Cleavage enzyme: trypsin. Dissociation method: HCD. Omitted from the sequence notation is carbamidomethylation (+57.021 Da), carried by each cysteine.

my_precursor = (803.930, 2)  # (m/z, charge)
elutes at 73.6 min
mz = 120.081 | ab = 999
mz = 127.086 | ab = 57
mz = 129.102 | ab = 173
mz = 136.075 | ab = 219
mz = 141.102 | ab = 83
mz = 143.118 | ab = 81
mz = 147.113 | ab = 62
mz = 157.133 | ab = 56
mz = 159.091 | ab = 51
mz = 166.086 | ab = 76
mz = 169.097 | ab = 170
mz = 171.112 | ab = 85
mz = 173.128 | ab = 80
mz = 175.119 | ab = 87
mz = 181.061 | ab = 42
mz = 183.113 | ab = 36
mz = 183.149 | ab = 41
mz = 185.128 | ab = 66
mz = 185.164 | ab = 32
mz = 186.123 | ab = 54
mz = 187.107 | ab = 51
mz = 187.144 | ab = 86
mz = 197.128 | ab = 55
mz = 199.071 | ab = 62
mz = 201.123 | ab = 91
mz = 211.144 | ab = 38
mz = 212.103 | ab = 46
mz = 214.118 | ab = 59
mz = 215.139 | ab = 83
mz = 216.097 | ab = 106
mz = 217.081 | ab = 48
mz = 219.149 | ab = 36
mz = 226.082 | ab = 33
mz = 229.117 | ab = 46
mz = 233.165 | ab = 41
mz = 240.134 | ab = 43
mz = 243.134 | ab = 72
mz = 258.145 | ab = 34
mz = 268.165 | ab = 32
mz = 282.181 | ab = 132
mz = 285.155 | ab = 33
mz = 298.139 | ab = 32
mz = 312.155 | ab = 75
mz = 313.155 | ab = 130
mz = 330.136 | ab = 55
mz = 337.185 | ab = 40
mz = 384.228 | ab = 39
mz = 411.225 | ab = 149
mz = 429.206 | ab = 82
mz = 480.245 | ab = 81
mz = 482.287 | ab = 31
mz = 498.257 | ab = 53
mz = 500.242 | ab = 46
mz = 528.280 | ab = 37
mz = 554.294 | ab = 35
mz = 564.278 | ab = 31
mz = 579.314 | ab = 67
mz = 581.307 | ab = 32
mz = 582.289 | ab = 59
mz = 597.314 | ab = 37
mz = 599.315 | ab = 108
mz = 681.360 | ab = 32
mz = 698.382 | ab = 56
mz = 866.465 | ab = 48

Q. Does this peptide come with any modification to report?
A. No modification to report.

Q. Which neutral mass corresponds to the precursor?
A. (m/z − 1.00728) × 2 = 1605.845 Da.

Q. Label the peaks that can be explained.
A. 166.086 y1 +F, 313.155 y2 +F, 171.112 b2 +AV, 258.145 b3 +S, 500.242 b5 +QN, 599.315 b6 +V, 698.382 b7 +V, 866.465 b9 +PA, 240.134 b3-H2O, 581.307 b6-H2O, 582.289 b6-NH3, 681.360 b7-NH3, 143.118 a2, 268.165 internal VPA, 282.181 internal PAL, 411.225 internal PALE, 429.206 internal VSQN, 498.257 internal PALES, 120.081 imm. F

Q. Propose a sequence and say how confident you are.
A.
#1 AVSQNVVPALESVFF	99%

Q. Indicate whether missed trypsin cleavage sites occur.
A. There are none.